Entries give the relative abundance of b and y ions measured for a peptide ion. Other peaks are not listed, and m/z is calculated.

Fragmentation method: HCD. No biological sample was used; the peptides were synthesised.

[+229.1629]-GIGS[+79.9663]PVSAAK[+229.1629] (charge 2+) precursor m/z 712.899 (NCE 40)
287.192 100 b1
376.276 90 y1
400.276 53 b2
447.313 51 y2
457.297 52 b3
518.350 41 y3
605.382 65 y4
704.450 11 y5
801.503 69 y6

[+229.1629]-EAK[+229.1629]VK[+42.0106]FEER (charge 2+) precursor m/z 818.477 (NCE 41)
175.119 100 y1
304.162 79 y2
359.213 54 b1
430.250 37 b2
433.204 9 y3
443.792 6 b4 2+
528.845 28 b5 2+
580.273 9 y4
602.379 25 b6 2+
603.856 7 y7 2+
639.374 11 y8 2+
666.900 11 b7 2+
750.378 10 y5
787.508 24 b3
849.446 10 y6
886.576 9 b4
1056.682 11 b5
1277.741 10 y8

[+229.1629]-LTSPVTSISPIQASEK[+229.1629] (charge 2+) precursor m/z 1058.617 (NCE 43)
343.254 100 b1
376.276 67 y1
444.302 90 b2
505.318 24 y2
531.334 82 b3
592.350 43 y3
628.387 4 b4
663.387 36 y4
727.455 29 b5
791.446 24 y5
828.503 24 b6
904.530 2 y6
915.535 31 b7
1001.583 35 y7
1028.619 8 b8
1088.615 21 y8
1115.651 11 b9
1201.699 4 y9
1288.731 5 y10
1389.779 3 y11
1585.900 2 y13

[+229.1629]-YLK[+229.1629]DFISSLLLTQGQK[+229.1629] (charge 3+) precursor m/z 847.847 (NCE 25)
376.276 23 y1
489.805 23 b4 2+
504.334 15 y2
561.356 69 y3
619.881 23 b6 2+
663.397 8 b7 2+
689.414 38 y4
706.913 8 b8 2+
763.455 38 b9 2+
790.462 62 y5
819.997 100 b10 2+
876.539 100 b11 2+
903.546 38 y6
927.063 62 b12 2+
991.092 62 b13 2+
1016.630 23 y7
1019.603 15 b14 2+
1083.632 31 b15 2+
1303.778 8 y10

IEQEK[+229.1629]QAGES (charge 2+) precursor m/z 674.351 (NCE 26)
243.134 41 b2
292.114 8 y3
363.151 28 y4
371.193 23 b3
491.210 26 y5
493.279 34 b6 2+
500.235 14 b4
528.798 90 b7 2+
553.288 56 y8 2+
557.309 34 b8 2+
617.809 18 y9 2+
621.830 100 b9 2+
848.468 44 y6
857.493 77 b5
977.510 51 y7
985.552 77 b6
1056.589 44 b7
1105.569 64 y8
1113.610 23 b8

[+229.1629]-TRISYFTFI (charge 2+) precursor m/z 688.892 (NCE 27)
132.102 3 y1
279.170 26 y2
380.218 4 y3
425.753 4 b5 2+
487.319 2 b2
499.287 10 b6 2+
527.286 3 y4
549.811 44 b7 2+
623.345 100 b8 2+
850.498 3 b5
997.567 7 b6
1098.615 17 b7
1245.683 3 b8

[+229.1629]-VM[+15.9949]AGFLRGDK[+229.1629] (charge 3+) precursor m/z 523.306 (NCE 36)
274.666 2 y3 2+
329.239 31 b1
352.716 6 y4 2+
376.276 61 y1
409.258 9 y5 2+
476.274 8 b2
482.793 4 y6 2+
491.303 15 y2
510.797 11 b7 2+
511.303 17 y7 2+
539.307 11 b8 2+
546.822 32 y8 2+
547.311 21 b3
548.324 100 y3
596.821 13 b9 2+
604.333 25 b4
620.339 8 y9 2+
704.425 2 y4
751.401 30 b5
817.509 4 y5
864.485 5 b6

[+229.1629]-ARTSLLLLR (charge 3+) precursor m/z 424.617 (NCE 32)
175.119 77 y1
229.158 22 b2 2+
257.689 1 y4 2+
279.682 4 b3 2+
288.203 18 y2
301.207 4 b1
323.198 8 b4 2+
379.740 18 b5 2+
401.287 57 y3
436.282 88 b6 2+
457.308 2 b2
486.322 2 y8 2+
492.824 100 b7 2+
514.371 76 y4
549.366 34 b8 2+
558.356 69 b3
627.455 24 y5
714.487 21 y6
758.472 6 b5
815.535 14 y7
871.556 19 b6
984.640 11 b7

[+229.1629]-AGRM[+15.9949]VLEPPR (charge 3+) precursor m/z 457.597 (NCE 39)
175.119 34 y1
185.116 3 y3 2+
257.669 27 b3 2+
272.172 6 y2
301.207 4 b1
331.186 2 b4 2+
358.229 5 b2
369.224 100 y3
380.720 4 b5 2+
437.263 6 b6 2+
498.267 15 y4
501.784 17 b7 2+
550.310 2 b8 2+
611.351 22 y5
710.420 8 y6

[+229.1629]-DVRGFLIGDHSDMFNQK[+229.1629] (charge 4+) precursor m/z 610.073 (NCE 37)
300.687 5 b3 2+
329.198 4 b4 2+
345.197 31 b1
376.276 70 y1
402.732 4 b5 2+
447.249 11 b10 3+
459.274 11 b6 2+
476.260 5 b11 3+
504.334 16 y2
514.602 29 b12 3+
515.816 7 b7 2+
601.840 100 b9 2+
618.377 23 y3
657.388 9 b4
670.370 4 b10 2+
698.365 4 y16 3+
765.446 10 y4
771.399 16 b12 2+
1202.673 4 b9

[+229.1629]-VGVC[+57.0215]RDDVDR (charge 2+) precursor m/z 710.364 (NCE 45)
175.119 100 y1
290.146 5 y2
329.239 18 b1
386.260 25 b2
389.214 31 y3
401.234 1 b5 2+
458.747 4 b6 2+
468.204 1 y7 2+
485.328 21 b3
504.241 18 y4
516.261 18 b7 2+
619.268 4 y5
623.308 7 b9 2+
645.359 9 b4
801.460 2 b5
916.487 5 b6
935.400 2 y7
1031.514 11 b7
1091.490 4 y9
1130.583 2 b8
1245.609 5 b9

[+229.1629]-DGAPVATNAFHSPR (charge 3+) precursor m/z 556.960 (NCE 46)
175.119 9 y1
248.635 5 y4 2+
272.172 10 y2
345.197 5 b1
359.204 12 y3
402.219 17 b2
473.256 100 b3
496.263 11 y4
570.308 11 b4
643.331 7 y5
669.377 22 b5
714.368 5 y6
740.414 7 b6
828.411 4 y7
841.462 1 b7
929.459 3 y8
1000.496 2 y9